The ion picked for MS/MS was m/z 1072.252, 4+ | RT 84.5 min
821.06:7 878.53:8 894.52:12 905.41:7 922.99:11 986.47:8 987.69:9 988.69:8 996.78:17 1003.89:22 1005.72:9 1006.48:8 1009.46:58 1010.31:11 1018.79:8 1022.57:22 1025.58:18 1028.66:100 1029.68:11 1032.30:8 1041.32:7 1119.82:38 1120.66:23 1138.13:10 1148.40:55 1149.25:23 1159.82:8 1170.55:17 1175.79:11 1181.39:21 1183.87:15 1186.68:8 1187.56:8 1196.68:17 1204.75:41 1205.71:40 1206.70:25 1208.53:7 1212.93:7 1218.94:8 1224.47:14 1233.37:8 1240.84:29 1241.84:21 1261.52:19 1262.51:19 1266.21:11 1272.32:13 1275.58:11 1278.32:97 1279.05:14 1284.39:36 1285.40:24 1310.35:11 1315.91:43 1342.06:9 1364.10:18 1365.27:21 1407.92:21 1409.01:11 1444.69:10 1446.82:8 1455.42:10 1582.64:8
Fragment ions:
986.47  b9-H2O+ or y16++
996.78  b19++
1009.46  y27+++
1119.82  y19++
1148.40  y20++
1204.75  b11+ or y21++
1224.47  y33+++
1240.84  y22++
1261.52  b12+
1262.51  b12+ M+1
1284.39  y23++
1364.10  y24++
1407.92  y25++
1444.69  y12+
Assignment: VDGALC[Carbamidomethyl]MEKSLGPNSC[Carbamidomethyl]SANGPGLYLIHGPNLYC[Carbamidomethyl]YSDVEK
Certainty: 90%
Mods: carbamidomethylation on C6, carbamidomethylation on C16 and carbamidomethylation on C33
Calculated mass: 4284.9588 Da
Protein's organism: Homo sapiens
Order not fixed by the main ion series: V1-C6, M7-G12, P13-N14, A18-N19, P21-H27, G28-K39

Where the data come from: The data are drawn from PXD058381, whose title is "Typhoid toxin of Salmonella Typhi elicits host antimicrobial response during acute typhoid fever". organism=Homo sapiens. Recorded for this sample: material: blood plasma, immunodepleted of 14 abundant proteins. The protease here was trypsin. Acquisition: CID on LTQ Orbitrap Elite. The fragment scans are low resolution (about ±0.5 m/z).